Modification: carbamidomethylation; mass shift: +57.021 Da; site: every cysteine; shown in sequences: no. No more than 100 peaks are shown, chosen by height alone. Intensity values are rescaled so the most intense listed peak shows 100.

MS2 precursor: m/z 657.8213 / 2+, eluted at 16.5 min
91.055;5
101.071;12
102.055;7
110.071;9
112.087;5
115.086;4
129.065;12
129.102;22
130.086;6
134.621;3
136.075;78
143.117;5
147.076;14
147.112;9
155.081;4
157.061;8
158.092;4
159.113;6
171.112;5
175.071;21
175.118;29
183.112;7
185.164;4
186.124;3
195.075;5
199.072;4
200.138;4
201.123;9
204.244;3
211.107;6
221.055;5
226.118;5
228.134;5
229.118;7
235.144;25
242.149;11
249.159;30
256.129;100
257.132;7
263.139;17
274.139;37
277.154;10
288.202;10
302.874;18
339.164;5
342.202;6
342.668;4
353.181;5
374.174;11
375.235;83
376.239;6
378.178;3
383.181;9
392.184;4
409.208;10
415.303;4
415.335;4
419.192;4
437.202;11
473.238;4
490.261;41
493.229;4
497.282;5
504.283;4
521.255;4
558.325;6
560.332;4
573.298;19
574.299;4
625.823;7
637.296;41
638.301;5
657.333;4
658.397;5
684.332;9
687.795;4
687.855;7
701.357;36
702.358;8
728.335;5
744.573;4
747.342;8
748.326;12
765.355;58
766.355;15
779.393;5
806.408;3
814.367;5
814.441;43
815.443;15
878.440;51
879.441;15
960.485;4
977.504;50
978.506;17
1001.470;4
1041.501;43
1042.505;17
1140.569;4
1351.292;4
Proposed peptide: SSVYLQM(+15.99)N(+0.98)SLR
P(correct): 99%
Mods: oxidation on M7 and deamidation on N8 | Molecular formula: C55H91N15O20S | Bond coverage: 9 of 10 | Neutral mass: 1313.628 Da
Ions assigned: 101.07 is imm. Q; 112.09 is imm. R-NH3; 136.08 is imm. Y; 147.08 is a2; 157.06 is b2-H2O; 158.09 is y1-NH3; 175.07 is b2; 175.12 is y1; 183.11 is SL-H2O internal; 201.12 is SL internal; 235.14 is VY-CO internal; 242.15 is LQ internal; 249.16 is YL-CO internal; 256.13 is b3-H2O; 257.13 is b3-H2O M+1; 263.14 is VY internal; 274.14 is b3; 277.15 is YL internal; 288.20 is y2; 374.17 is y6-H2O^2; 375.24 is y3; 376.24 is y3 M+1; 383.18 is y6^2; 409.21 is a4; 419.19 is b4-H2O; 437.20 is b4; 473.24 is y4-NH3; 490.26 is y4; 504.28 is VYLQ internal; 521.26 is y8^2; 573.30 is y5-CH4SO; 574.30 is y5-CH4SO M+1; 625.82 is p-CH4SO^2; 637.30 is y5; 638.30 is y5 M+1; 701.36 is y6-CH4SO; 702.36 is y6-CH4SO M+1; 747.34 is y6-H2O; 748.33 is y6-NH3; 765.36 is y6; 766.36 is y6 M+1; 814.44 is y7-CH4SO; 815.44 is y7-CH4SO M+1; 878.44 is y7; 879.44 is y7 M+1; 977.50 is y8-CH4SO; 978.51 is y8-CH4SO M+1; 1041.50 is y8; 1042.51 is y8 M+1; 1140.57 is y9

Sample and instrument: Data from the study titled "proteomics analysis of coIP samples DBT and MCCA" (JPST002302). Source species: Mus musculus. Recorded for this sample: genotype: wild type; treatment: IgG control pull-down. Digestion protease: trypsin. The mass spectrometer used was Q Exactive, with HCD as the fragmentation method.